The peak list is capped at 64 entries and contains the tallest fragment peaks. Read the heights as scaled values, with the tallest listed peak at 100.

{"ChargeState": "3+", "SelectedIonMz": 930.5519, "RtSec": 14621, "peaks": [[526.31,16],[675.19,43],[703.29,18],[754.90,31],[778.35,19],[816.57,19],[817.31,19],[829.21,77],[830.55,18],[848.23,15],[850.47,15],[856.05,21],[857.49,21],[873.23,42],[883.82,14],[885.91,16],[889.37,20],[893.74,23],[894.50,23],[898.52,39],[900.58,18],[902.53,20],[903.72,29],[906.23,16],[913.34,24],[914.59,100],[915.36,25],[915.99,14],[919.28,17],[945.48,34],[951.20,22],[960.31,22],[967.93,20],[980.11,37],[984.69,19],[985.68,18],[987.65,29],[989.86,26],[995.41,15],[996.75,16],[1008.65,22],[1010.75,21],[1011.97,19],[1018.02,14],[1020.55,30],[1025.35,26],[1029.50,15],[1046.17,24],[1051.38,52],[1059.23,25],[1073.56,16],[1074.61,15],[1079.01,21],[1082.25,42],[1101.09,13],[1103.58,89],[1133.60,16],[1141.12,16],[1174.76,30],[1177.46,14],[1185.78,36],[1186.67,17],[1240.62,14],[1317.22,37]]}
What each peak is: 829.21 is y13(2+), 945.48 is y8, 1020.55 is b7, 987.65 is y16(2+), 816.57 is b5, 703.29 is b4, 1133.60 is b8
Peptide call: [TMT6plex]-NVFLLGFIPAK[TMT6plex]ADSVVVLLC[Carbamidomethyl]R - strong
Elemental formula: C125[13C]8H219N29[15N]2O31S; Share of listed intensity explained: 13%; Protein: Regulator of nonsense transcripts 1 (Upf1, A0A0U1RS25); Location: 185-205; Neutral mass: 2788.634 Da

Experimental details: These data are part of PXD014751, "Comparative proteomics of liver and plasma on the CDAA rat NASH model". The sample material stems from Rattus norvegicus. Experimental condition: strain: Han Wistar (RjHan:WI); time: 12 weeks on diet; diet: CDAA and CSAA animals mixed in one TMT plex. Digested with trypsin. Instrument used: Orbitrap Fusion Lumos. Fragmentation used: CID. The fragment scans are low resolution (about ±0.5 m/z).